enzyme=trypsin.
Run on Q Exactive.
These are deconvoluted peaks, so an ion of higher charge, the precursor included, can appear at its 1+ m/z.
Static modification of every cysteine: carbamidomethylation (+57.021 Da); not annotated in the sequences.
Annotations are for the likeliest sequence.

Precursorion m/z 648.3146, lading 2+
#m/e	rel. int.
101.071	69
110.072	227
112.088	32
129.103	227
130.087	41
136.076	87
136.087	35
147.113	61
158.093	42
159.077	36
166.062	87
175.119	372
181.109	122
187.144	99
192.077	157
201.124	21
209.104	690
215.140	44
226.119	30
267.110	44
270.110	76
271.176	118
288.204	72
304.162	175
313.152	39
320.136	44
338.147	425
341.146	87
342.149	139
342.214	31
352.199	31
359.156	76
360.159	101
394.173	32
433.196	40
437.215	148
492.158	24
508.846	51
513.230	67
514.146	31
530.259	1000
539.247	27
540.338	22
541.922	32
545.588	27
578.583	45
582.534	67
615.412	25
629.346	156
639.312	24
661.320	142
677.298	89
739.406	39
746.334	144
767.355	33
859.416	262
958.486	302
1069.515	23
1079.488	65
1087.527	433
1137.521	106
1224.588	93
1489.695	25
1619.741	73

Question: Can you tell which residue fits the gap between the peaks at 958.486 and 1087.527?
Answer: Gap of 129.041 observed, consistent with residue mass 129.043 for glutamate (E).

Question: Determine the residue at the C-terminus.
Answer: It is arginine (R).

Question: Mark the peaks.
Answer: 110.072 is imm(H) | 112.088 is imm(R-NH3) | 158.093 is y1-NH3 | 175.119 is y1 | 181.109 is a2 | 187.144 is internal LT-CO | 209.104 is b2 | 215.140 is internal LT | 267.110 is internal HE | 304.162 is y2 | 320.136 is b3-H2O | 338.147 is b3 | 437.215 is b4 | 513.230 is y4-NH3 | 530.259 is y4 | 639.312 is prec-H2O++ | 746.334 is y6 | 859.416 is y7 | 958.486 is y8 | 1069.515 is y9-H2O | 1087.527 is y9 | 1224.588 is y10

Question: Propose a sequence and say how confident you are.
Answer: AHEVLTDPEER (99%)

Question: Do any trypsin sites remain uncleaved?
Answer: It has none.

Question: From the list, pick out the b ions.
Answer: b2, b3 and b4.